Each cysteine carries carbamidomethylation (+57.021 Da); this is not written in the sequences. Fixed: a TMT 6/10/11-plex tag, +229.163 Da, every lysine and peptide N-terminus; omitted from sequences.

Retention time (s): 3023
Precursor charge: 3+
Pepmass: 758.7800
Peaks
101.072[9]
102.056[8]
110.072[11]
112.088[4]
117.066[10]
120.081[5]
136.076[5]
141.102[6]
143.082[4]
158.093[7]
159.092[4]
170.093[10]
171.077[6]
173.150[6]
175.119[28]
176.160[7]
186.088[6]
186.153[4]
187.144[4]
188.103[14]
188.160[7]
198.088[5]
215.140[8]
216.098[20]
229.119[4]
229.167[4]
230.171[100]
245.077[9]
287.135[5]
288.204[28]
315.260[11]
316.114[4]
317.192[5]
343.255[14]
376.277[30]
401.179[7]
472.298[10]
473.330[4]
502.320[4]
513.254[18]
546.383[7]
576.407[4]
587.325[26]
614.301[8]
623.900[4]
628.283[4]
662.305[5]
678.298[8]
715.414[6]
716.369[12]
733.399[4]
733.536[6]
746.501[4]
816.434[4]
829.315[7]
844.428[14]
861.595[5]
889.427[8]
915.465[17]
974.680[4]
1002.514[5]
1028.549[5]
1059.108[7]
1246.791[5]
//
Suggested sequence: IEDEQALGSQLQKK (90%)
PTMs: only the fixed ones
Molecular formula: C91[13C]12H175N22[15N]3O31
Explained intensity: 45%
Bond coverage: 11 of 13
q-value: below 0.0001
Source protein: Myosin-7 (Myh7, Q91Z83)
Position in protein: 1094-1107
Protein's organism: Mus musculus
Measured neutral mass: 2273.318 Da
Fragment annotation: y1 376.277, y2 733.536, y3 861.595, y4 974.680, y7 1246.791, y7^2+ 623.900, b1 343.255, b2 472.298, b3 587.325, b4 716.369, b5 844.428, b6 915.465, b7 1028.549, a1 315.260, a5 816.434, imm. Q 101.072, imm. E 102.056, tag ion 230.171

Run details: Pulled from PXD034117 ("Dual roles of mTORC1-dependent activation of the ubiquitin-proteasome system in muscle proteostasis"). This one is from Mus musculus. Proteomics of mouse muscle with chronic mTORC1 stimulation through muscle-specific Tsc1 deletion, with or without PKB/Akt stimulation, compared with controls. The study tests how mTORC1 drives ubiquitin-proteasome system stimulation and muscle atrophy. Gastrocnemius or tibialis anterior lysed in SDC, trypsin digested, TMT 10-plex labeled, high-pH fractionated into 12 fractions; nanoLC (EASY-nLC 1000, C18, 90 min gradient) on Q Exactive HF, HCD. Experimental condition: material: skeletal muscle. Protein cleavage by trypsin. The measurements were made on Q Exactive HF.